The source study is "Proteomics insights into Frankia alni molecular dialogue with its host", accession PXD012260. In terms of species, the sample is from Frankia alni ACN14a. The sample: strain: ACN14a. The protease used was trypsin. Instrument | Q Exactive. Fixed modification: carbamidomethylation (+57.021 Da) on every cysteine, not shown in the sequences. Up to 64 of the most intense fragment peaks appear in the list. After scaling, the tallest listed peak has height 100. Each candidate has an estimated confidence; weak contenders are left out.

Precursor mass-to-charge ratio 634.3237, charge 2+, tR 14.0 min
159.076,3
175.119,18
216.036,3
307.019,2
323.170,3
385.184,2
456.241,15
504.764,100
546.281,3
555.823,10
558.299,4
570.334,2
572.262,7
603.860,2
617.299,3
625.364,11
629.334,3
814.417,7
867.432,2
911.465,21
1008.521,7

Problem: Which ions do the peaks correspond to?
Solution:
159.076	b2
175.119	y1
456.241	y11^2
504.764	y12^2
546.281	y13-18^2
558.299	y6
629.334	y7
814.417	y10
911.465	y11
1008.521	y12

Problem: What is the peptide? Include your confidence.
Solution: TGTPPGGAAGGTAPR
Confidence: high, 99%

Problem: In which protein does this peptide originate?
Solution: histidine kinase (FRAAL1148, Q0RRK7), residues 893 to 907.